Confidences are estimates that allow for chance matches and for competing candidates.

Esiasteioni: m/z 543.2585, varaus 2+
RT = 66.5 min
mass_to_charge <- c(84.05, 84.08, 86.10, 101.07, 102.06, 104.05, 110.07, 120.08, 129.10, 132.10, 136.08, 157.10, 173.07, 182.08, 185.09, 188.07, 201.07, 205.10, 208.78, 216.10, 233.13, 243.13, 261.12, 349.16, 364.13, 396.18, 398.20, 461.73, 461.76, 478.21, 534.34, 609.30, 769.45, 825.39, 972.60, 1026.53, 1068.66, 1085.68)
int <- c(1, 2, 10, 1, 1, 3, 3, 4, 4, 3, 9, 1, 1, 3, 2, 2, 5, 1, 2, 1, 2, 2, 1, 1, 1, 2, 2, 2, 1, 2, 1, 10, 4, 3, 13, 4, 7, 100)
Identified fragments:
y1	132.10
y3	398.20
y5	609.30
y7	825.39
y8++	461.73
b2	261.12
b3	364.13
y2-H2O	243.13
a2	233.13
internal-PNH	349.16
internal-PNHE	478.21
E-H2O immonium	84.05
L/I immonium	86.10
E immonium	102.06
H immonium	110.07
Y immonium	136.08
Top hit: YPCIPNHEL
ID confidence: confident
Next best: nothing close
Modified residues: none
Elemental formula: C49H72N12O14S
Calculated monoisotopic mass: 1084.5012 Da
Mass error: +1.2 ppm
Share of listed intensity explained: 24%
Backbone bonds with an ion: 6 of 8
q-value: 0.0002
Source protein: Zinc finger MYND domain-containing protein 11 (ZMYND11, Q15326)
Protein positions: 275-283
Taxon: Homo sapiens
Precursor neutral mass: 1084.502 Da
Order taken from the database: P5-N6, H7-E8

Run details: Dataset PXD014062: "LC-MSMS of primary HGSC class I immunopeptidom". The analysed material came from Homo sapiens. Conditions of this sample: material: ovarian tumor tissue; clinical group: high-grade serous ovarian carcinoma; extract: MHC class I immunoprecipitated peptides (W6/32). Protease digestion: not performed. What were the spectra measured on? Q Exactive HF.